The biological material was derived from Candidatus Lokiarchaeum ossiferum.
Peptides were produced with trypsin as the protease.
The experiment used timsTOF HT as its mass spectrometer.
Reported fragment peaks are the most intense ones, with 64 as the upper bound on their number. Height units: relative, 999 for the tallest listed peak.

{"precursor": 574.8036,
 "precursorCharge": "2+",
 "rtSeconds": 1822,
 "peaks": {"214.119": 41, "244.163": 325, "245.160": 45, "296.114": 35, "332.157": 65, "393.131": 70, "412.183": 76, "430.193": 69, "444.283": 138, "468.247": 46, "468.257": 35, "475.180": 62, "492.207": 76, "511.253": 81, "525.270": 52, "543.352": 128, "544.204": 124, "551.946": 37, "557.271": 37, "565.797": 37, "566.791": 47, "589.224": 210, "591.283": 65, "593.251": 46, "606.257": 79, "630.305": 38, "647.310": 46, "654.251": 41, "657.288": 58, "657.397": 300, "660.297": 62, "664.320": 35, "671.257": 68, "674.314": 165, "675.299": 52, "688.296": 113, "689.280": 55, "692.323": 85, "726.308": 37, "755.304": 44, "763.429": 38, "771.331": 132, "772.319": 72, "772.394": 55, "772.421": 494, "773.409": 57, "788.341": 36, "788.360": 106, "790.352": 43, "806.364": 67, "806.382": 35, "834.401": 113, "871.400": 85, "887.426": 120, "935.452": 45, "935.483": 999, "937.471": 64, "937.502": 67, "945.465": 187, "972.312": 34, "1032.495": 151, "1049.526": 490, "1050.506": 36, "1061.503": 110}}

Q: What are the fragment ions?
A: 244.163: y2 +PK, 444.283: y4 +TV, 543.352: y5 +V, 657.397: y6 +N, 772.421: y7 +D, 935.483: y8 +Y, 468.247: y8^2, 1049.526: y9 +N, 525.270: y9^2, 214.119: b2 +VN, 492.207: b4 +YD, 606.257: b5 +N, 806.364: b7 +VT, 1032.495: y9-NH3, 475.180: b4-NH3, 589.224: b5-NH3, 688.296: b6-NH3, 788.360: b7-H2O, 887.426: b8-H2O, 565.797: parent-H2O^2, 430.193: int. DNVT

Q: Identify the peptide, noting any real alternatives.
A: VNYDNVTVPK
Probability correct: 0.99